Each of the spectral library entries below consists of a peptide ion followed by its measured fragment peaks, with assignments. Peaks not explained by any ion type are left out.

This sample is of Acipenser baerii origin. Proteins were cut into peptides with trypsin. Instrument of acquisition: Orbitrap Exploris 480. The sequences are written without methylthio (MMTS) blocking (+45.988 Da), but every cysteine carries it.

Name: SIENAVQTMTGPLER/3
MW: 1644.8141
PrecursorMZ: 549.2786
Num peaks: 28
104.053 22 M immonium
155.081 3 int GP
157.110 6 y1-H2O
173.128 100 a2
175.118 14 y1
186.087 5 int NA
201.123 21 b2
212.103 6 int QT-H2O
230.114 2 int QT
244.093 8 int EN
285.155 6 int NAV
297.119 9 int ENA-H2O
304.162 3 y2
315.130 16 int ENA
330.168 3 b3
414.199 4 int ENAV
417.246 5 y3
444.207 4 b4
514.297 12 y4
571.320 45 y5
654.352 4 y6-H2O
672.368 73 y6
803.405 22 y7
886.446 7 y8-H2O
904.456 31 y8
1014.501 21 y9-H2O
1032.512 15 y9
1113.577 4 y10-H2O
Conf.: 99%

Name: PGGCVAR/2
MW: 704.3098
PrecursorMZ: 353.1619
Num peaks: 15
127.086 7 a2
155.081 8 b2
158.092 2 y1-NH3
175.119 9 y1
212.103 2 b3
229.129 4 y2-NH3
246.156 2 y2
264.048 2 int GGC
345.224 3 y3
363.116 2 int GGCV
494.222 3 y4
551.242 19 y5
591.237 3 y6-NH3
608.264 100 y6
705.317 11 parent
Conf.: 99%

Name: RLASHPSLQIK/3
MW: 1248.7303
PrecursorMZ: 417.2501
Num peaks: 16
101.071 21 Q immonium
110.071 100 H immonium
112.088 7 R-NH3 immonium
147.113 36 y1
283.164 10 b5²⁺
366.199 22 b7-H2O²⁺
410.251 11 b4-H2O
422.745 25 b8-H2O²⁺
426.234 30 int PSLQ
428.263 61 b4
495.779 19 b9²⁺
537.330 33 a5
565.320 73 b5
588.370 44 y5
685.425 41 y6
749.407 31 b7
Conf.: 99%

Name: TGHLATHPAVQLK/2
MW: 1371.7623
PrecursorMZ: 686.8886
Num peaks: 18
110.071 16 H immonium
129.102 11 y1-H2O
251.151 6 int HL
260.199 6 y2
296.135 33 b3
371.230 4 y3-NH3
381.227 5 a4
388.259 4 y3
409.223 14 b4
480.259 8 b5
581.304 8 b6
655.414 29 y6
964.564 41 y9
985.526 12 b10
1077.649 24 y10
1113.591 31 b11
1214.706 23 y11
1372.783 100 parent
Conf.: 99%